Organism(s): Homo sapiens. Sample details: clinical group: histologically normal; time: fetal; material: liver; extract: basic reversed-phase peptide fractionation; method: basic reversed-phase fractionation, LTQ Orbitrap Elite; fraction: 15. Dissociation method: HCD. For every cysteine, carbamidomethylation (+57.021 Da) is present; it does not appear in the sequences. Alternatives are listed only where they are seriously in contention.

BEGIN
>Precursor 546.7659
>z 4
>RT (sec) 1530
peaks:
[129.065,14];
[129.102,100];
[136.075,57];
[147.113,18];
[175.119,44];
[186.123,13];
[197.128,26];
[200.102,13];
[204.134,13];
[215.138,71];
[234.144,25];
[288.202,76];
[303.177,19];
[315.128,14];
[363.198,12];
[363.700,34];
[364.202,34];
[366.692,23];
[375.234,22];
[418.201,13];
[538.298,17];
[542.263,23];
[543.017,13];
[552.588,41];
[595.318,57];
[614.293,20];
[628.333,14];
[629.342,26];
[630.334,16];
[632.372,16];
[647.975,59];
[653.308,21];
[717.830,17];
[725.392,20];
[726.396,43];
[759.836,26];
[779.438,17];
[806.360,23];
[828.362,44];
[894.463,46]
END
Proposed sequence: EITGKHEERQDEHGYISR
Certainty: 99%
Lower-ranked matches: none in contention
PTMs: none | Elemental formula: C91H142N30O33 | Bond coverage: 8 of 17 | Organism: Homo sapiens | Observed mass: 2183.034 Da | Order not shown by the fragments: E1-I2, G4-K5, H6-E12, I16-S17
Labelled peaks:
ion	m/z
y1	175.119
y3	375.234
y4	538.298
y5	595.318
y6²⁺	366.692
y13³⁺	552.588
y15³⁺	614.293
y16³⁺	647.975
b11-H2O²⁺	653.308
b12-H2O²⁺	717.830
a2	215.138
precursor-H2O⁴⁺	542.263
int GK	186.123
Y immonium	136.075